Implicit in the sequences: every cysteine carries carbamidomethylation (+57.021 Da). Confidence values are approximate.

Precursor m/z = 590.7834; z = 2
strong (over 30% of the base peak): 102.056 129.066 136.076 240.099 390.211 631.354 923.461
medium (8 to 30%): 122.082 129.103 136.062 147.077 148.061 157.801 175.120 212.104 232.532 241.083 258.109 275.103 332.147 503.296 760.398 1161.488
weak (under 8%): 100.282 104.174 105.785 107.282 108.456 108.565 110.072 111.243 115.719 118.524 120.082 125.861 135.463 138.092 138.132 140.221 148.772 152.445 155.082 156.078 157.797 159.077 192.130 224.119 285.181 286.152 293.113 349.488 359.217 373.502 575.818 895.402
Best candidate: EQYEQLSQR, probability 0.99
Formula: C49H77N15O19
Backbone bonds with an ion: 6 of 8
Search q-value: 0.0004
From protein: Partitioning defective 3 homolog (Pard3, Q99NH2)
Measured neutral mass: 1179.552 Da
Matched peaks:
136.076: imm(Y)
923.461: y7
240.099: b2-H2O
631.354: y5
390.211: y3
102.056: a1
258.109: b2
175.120: y1
760.398: y6
503.296: y4
241.083: b2-NH3
275.103: int. YE-H2O
293.113: int. YE
286.152: y2-NH3

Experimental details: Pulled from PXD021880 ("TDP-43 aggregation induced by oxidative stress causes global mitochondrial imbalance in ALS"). This one is from Mus musculus. The protein sample was treated with trypsin for digestion. MS used: Q Exactive HF. Fragment m/z values are singly charged equivalents where a charge could be assigned, and as recorded otherwise.